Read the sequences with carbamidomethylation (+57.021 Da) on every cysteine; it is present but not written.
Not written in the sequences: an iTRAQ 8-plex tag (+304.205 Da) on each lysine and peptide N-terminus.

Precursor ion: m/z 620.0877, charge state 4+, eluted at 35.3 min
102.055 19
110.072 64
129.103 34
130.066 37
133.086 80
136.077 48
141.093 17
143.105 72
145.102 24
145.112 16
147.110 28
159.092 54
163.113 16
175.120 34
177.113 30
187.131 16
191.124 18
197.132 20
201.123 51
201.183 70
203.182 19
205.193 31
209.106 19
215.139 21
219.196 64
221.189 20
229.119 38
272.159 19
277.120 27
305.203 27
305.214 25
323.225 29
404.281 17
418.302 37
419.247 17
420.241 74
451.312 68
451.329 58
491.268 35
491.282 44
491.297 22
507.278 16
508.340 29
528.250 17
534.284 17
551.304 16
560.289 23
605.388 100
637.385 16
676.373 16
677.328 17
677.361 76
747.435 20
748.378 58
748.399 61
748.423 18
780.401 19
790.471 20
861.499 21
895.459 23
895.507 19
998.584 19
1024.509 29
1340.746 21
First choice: DAWAFEITGAIHAGQPGK [99%]
PTMs: only the fixed ones | Error: -4.3 ppm | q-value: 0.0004
Fragment matches: 102.055 Imm-E | 110.072 Imm-H | 159.092 Imm-W | 272.159 int(ITG) | 305.214 tag ion | 420.241 b1 | 451.312 y1 | 491.268 y7-NH3^2 | 491.282 b2 | 508.340 y2 | 605.388 y3 | 677.361 b3 | 748.399 b4 | 790.471 y5 | 861.499 y6 | 895.459 b5 | 998.584 y7 | 1024.509 b6 | 1340.746 y11

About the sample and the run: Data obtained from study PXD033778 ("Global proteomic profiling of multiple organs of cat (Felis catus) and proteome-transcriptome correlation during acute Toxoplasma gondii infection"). Sample origin: Felis catus. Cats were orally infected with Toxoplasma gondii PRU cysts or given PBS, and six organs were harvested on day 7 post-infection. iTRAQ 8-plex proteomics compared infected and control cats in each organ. Recorded for this sample: time: 7 days post-infection. Protein digestion was performed with trypsin. Measurements were performed with TripleTOF 5600 as the instrument.